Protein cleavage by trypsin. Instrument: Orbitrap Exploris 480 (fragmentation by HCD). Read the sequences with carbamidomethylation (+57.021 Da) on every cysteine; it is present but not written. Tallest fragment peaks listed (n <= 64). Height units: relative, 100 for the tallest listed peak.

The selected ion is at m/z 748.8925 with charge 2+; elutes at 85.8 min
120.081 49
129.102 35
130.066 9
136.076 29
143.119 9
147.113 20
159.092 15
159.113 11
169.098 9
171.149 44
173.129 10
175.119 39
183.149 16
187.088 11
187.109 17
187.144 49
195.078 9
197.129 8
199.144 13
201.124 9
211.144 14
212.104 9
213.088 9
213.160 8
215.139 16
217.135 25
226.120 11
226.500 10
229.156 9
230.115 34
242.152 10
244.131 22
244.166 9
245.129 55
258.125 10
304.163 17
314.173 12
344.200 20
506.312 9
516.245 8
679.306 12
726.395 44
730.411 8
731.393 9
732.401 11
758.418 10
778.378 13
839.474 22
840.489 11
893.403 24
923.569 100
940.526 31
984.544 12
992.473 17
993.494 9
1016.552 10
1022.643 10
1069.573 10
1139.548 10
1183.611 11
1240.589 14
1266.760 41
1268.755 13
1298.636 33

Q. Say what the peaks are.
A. 175.119 (y1 +R), 506.312 (y4 +FLA), 726.395 (y6 +GY), 839.474 (y7 +L), 940.526 (y8 +T), 1069.573 (y9 +E), 1183.611 (y10 +N), 1298.636 (y11 +D), 199.144 (b2 +VV), 314.173 (b3 +D), 171.149 (a2), 120.081 (imm(F)), 136.076 (imm(Y))

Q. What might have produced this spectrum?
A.
- VVDNETLGYFLAR, probability 99%